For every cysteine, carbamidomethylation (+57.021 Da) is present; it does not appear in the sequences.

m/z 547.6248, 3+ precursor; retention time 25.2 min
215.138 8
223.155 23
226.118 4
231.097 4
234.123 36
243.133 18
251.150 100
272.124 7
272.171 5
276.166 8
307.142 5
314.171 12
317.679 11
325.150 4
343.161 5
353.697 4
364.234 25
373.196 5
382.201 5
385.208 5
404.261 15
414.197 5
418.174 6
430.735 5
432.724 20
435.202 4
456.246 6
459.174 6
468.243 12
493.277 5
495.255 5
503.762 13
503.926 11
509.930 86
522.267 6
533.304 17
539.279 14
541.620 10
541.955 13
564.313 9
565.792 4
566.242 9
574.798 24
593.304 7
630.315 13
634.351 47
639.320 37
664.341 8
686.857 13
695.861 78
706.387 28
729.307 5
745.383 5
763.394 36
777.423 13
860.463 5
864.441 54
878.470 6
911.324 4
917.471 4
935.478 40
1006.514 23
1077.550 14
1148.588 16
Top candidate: IHIEAAAATETEKTR
Match probability: 99%
Theoretical neutral mass: 1639.8529 Da
Precursor error: -0.2 ppm
Share of listed intensity explained: 88%
Bond coverage: 13 of 14
From protein: Altered inheritance of mitochondria protein 24, mitochondrial (CTHT_0050020, G0SBE8)
Species: Chaetomium thermophilum
Measured neutral mass: 1639.853 Da
Termini: one end was not made by the enzyme
Marked peaks: 215.138 = internal IE-CO, 223.155 = a2, 231.097 = internal TE, 243.133 = internal IE, 251.150 = b2, 272.124 = internal EAA, 276.166 = y2, 314.171 = internal IEA, 317.679 = y5++, 343.161 = internal EAAA, 353.697 = b7++, 364.234 = b3, 373.196 = y6-H2O++, 382.201 = y6++, 385.208 = internal IEAA, 404.261 = y3, 430.735 = b9-H2O++, 432.724 = y7++, 468.243 = y8++, 493.277 = b4, 495.255 = b10-H2O++, 503.762 = y9++, 509.930 = y14+++, 533.304 = y4, 539.279 = y10++, 541.620 = prec-H2O+++, 541.955 = prec-H2O+++ iso1, 564.313 = b5, 565.792 = y11-H2O++, 574.798 = y11++, 630.315 = y12-H2O++, 634.351 = y5, 639.320 = y12++, 686.857 = y13-H2O++, 695.861 = y13++, 706.387 = b7, 745.383 = y6-H2O, 763.394 = y6, 777.423 = b8, 860.463 = b9-H2O, 864.441 = y7, 878.470 = b9, 917.471 = y8-H2O, 935.478 = y8, 1006.514 = y9, 1077.550 = y10, 1148.588 = y11

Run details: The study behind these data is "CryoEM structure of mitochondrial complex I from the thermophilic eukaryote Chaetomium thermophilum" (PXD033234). The sample was obtained from Thermochaetoides thermophila. Sample details: material: purified mitochondrial complex I. Peptides were produced with trypsin as the protease. Acquired on Orbitrap Fusion Lumos with HCD.